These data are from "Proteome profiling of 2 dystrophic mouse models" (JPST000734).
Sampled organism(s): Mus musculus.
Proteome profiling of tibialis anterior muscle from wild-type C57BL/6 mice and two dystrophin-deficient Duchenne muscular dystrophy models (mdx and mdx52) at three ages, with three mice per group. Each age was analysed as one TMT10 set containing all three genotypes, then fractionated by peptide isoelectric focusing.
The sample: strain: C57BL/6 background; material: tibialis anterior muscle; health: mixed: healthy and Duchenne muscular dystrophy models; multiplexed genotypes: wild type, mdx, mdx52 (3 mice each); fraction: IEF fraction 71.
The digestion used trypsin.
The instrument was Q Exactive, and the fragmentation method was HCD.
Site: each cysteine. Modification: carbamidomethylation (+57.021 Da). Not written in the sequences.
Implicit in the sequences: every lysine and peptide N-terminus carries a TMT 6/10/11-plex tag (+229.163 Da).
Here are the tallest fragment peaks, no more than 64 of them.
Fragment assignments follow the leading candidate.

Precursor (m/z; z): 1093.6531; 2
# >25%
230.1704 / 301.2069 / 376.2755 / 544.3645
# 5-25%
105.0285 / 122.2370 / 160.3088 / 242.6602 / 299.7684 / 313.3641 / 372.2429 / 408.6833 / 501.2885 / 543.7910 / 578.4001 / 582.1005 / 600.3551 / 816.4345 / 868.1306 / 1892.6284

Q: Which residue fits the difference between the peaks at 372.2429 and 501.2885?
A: The residue mass of glutamate (E) is 129.0426, which matches the gap of 129.0456.

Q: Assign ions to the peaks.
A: 544.36 y3, 230.17 intact tag, 376.28 y1, 301.21 b1, 501.29 b3, 600.36 b4, 372.24 b2, 816.43 b6

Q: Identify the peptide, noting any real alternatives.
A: AAEVESVKEQLPAK
Confidence: 0.99
Lower-ranked matches: none in contention

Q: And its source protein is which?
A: Microtubule-associated protein 4 (Map4, P27546), residues 226 to 239.

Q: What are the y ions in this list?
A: y1 and y3.